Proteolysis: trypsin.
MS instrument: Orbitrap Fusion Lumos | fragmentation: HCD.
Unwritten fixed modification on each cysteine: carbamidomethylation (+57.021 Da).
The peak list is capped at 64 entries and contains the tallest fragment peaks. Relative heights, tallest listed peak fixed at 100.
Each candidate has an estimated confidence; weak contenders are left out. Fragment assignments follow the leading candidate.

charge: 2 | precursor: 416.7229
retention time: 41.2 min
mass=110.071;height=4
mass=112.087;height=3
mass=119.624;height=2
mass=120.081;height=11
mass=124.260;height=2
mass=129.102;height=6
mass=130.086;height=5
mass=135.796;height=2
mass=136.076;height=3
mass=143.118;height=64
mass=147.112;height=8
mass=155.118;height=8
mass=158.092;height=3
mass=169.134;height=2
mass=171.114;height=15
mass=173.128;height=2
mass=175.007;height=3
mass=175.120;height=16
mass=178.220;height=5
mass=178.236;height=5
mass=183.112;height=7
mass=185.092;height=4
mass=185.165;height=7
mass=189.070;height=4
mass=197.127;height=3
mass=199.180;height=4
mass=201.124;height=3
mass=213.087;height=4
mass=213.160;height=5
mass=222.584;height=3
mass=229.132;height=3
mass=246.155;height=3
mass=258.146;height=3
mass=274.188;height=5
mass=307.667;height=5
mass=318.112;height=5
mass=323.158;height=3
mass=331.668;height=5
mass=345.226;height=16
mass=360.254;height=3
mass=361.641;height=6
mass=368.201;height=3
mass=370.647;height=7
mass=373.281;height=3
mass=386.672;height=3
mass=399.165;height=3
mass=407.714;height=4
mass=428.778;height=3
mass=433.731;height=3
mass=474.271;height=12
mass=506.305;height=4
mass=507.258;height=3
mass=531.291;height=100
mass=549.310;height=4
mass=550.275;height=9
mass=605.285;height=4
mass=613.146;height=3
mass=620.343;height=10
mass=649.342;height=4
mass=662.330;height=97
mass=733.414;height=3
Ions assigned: {"531.291": "y5", "662.330": "y6", "143.118": "a2", "345.226": "y3", "175.120": "y1", "171.114": "b2", "474.271": "y4", "331.668": "y6++", "318.112": "internal-MGE", "189.070": "internal-MG", "407.714": "p-H2O++", "229.132": "y2-NH3", "323.158": "y6-NH3++", "112.087": "imm. R-NH3", "158.092": "y1-NH3", "246.155": "y2"}
Interpretation: GLMGEVAR (confidence 99%)
Modified residues: none
Chemical formula: C34H61N11O11S
Error: +4.8 ppm
Bond coverage: 6 of 7
Observed mass: 831.431 Da
Order not fixed by the main ion series: G1-L2